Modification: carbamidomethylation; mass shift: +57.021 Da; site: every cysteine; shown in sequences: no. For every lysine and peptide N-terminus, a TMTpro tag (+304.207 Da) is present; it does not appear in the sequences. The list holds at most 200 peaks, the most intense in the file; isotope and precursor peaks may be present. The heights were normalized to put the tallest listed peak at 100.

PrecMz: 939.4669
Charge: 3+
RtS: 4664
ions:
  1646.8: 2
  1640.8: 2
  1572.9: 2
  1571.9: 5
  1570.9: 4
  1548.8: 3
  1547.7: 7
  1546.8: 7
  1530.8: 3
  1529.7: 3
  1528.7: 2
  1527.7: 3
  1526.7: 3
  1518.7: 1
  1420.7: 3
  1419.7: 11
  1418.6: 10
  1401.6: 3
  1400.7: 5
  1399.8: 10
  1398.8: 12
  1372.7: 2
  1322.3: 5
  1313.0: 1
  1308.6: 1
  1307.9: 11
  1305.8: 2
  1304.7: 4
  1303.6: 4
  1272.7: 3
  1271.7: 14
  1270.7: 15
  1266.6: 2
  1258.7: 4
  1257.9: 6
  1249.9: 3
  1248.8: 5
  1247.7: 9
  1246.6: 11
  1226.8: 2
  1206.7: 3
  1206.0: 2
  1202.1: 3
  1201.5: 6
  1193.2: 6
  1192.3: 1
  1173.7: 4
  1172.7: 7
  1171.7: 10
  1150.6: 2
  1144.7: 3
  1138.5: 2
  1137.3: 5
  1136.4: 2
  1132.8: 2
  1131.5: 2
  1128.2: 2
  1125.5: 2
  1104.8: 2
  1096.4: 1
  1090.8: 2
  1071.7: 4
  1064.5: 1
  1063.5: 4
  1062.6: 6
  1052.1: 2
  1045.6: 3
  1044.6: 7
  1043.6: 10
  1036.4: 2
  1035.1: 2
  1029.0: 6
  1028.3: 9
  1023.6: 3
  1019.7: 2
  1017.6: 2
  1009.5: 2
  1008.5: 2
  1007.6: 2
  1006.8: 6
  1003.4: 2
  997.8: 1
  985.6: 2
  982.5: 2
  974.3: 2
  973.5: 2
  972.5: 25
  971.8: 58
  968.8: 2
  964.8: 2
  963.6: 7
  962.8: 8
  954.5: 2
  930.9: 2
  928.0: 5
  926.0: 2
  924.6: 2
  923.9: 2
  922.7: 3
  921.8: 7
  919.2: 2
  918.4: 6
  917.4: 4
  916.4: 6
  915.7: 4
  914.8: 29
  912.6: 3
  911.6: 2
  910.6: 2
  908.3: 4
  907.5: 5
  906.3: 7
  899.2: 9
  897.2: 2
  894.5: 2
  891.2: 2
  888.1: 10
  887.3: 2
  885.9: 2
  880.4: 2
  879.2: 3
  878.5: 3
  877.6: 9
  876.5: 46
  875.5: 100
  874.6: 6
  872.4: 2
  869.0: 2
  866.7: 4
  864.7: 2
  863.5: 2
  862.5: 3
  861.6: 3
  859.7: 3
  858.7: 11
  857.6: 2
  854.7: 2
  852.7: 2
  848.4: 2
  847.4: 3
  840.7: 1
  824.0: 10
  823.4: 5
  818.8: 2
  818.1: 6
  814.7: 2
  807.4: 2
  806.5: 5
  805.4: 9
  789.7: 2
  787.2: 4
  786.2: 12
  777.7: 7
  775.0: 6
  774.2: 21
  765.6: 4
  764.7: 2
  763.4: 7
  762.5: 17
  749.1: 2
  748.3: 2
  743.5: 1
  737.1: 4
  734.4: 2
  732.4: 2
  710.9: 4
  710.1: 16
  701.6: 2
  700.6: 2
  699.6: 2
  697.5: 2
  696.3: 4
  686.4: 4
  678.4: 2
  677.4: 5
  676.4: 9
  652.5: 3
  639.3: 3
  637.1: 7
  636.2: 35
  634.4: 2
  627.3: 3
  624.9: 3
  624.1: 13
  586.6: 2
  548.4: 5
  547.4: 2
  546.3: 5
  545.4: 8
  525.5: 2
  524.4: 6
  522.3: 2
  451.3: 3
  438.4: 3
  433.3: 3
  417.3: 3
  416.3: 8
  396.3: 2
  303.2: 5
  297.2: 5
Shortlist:
1. QNSQLPAQVQN[Deamidated]GPSQEEMEIQR (confidence 0.95)
Calculated monoisotopic mass: 2815.3731 Da
Mass error: +2.0 ppm
Intensity explained: 52%
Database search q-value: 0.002
Protein: ENAH, actin regulator (Enah, A0A8I6GMP8)
Protein's organism: Rattus norvegicus
Order not shown by the fragments: N2-S3, P13-E16, Q21-R22
Peak labels: y2 (303.2); y3 (416.3); y4 (545.4); y5 (676.4); y6 (805.4); y10 (1246.6); y10²⁺ (624.1); y11 (1303.6); y12 (1418.6); y12²⁺ (710.1); y13 (1546.8); y13²⁺ (774.2); y14²⁺ (823.4); y17²⁺ (971.8); y18²⁺ (1028.3); b1 (433.3); b3 (634.4); b4 (762.5); b5 (875.5); b6 (972.5); b7 (1043.6); b8 (1171.7); b9 (1270.7); b9²⁺ (636.2); b10 (1398.8); b12 (1570.9); b12²⁺ (786.2); y7-H2O (916.4); y9-H2O (1131.5); y3 13C (417.3); y5 13C (677.4); b4 13C (763.4); y6 13C (806.5); b5 13C (876.5); b6 13C (973.5); b8 13C (1172.7); y10 13C (1247.7); b9 13C (1271.7); y11 13C (1304.7); b10 13C (1399.8); y12 13C (1419.7); y13 13C (1547.7); b12 13C (1571.9)

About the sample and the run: The analysed material came from Rattus norvegicus. Trypsin digestion, TMTpro 16-plex labelling, high pH reversed-phase fractionation (20 fractions), optional TiO2/FeNTA phosphopeptide enrichment, nano-LC-MS/MS on Orbitrap Fusion Lumos. Sample conditions: material: neurointermediate lobe of pituitary; strain: Sprague Dawley; fraction: 10. Digestion was done with trypsin. Note that the data were acquired on Orbitrap Fusion Lumos with CID fragmentation. Fragments were measured at unit resolution, so match them within 0.5 m/z.